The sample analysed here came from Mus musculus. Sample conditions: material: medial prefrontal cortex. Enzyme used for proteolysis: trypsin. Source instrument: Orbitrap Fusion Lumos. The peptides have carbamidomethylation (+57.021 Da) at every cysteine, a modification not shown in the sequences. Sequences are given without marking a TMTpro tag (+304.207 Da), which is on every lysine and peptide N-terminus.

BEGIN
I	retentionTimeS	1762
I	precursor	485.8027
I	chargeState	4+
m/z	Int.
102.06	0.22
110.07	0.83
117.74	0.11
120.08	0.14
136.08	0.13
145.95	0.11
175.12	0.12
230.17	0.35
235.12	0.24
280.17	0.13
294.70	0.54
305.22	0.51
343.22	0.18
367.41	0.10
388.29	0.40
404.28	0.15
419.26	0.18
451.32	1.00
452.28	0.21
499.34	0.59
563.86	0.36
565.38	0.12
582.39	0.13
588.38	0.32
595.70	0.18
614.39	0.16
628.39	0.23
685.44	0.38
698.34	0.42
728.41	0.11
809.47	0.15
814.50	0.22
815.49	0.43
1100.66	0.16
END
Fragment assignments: 451.32 = y1+; 110.07 = immonium H; 499.34 = b3++; 294.70 = y2++; 305.22 = cleaved tag; 685.44 = y3+; 563.86 = b4++; 588.38 = y2+; 235.12 = internal PH; 628.39 = b5++; 102.06 = immonium E; 452.28 = b1+; 343.22 = y3++; 120.08 = immonium F; 565.38 = b2+
Interpretation: FLKEEPHK
Match confidence: confident, 99%
Modifications: only the fixed ones
Molecular formula: C72[13C]21H149N15[15N]6O22
Calculated mass: 1939.1713 Da
Precursor error: +5.4 ppm
Bonds covered: 7 of 7
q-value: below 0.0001
Order not shown by the fragments: none